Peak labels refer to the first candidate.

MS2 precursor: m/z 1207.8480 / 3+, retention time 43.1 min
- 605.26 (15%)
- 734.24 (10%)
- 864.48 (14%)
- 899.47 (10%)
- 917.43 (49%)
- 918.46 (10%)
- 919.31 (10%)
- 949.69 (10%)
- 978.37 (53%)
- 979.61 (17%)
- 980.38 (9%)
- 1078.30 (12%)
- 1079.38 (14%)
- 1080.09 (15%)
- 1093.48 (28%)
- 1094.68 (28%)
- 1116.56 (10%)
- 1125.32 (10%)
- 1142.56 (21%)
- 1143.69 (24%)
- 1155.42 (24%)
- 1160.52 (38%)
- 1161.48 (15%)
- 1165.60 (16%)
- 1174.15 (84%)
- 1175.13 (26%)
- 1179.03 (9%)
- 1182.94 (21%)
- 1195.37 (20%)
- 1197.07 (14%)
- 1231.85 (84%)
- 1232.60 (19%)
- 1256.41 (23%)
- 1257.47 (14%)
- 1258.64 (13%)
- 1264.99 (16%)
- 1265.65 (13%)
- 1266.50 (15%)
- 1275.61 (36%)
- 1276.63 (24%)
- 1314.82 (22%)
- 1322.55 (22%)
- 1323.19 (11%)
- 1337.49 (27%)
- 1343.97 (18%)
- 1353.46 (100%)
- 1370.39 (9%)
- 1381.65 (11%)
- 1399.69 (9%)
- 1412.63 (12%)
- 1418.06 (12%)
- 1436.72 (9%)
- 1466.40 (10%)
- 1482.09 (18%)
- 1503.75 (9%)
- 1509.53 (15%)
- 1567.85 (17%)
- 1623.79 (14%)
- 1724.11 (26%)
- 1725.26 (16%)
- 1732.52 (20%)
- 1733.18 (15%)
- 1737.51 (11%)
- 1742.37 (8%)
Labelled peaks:
605.26  b3
734.24  b4
899.47  y6-H2O
917.43  y6
918.46  y6 M+1
949.69  y14^2
978.37  b6
1078.30  y16^2
1093.48  b7
1142.56  y8-H2O
1160.52  y8
1161.48  y8 M+1
1174.15  b17^2
1231.85  b18^2
1264.99  y19^2
1275.61  y9
1276.63  y9 M+1
1322.55  y20^2
1337.49  b9
1343.97  b20-H2O^2
1353.46  b20^2
1412.63  y10
1466.40  b10
1509.53  y23^2
1623.79  b25^2
Best match: [TMT6plex]-FVEEEDDDEEEEEENLDDQDEQGNLK[TMT6plex] + a sodium ion in place of a proton (+21.982 Da) (site open)
Estimated probability: 0.40
Measured neutral mass: 3620.522 Da

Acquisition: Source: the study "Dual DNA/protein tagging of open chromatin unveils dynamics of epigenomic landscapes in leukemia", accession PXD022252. Source species: Homo sapiens. The sample: material: nuclear lysate; extract: streptavidin enrichment of biotin-tagged chromatin proteins. The peptides come from proteins digested with trypsin. Mass spectrometer: LTQ Orbitrap. Fragmentation method: CID. Fragment masses are of low resolution, good to about 0.5 m/z.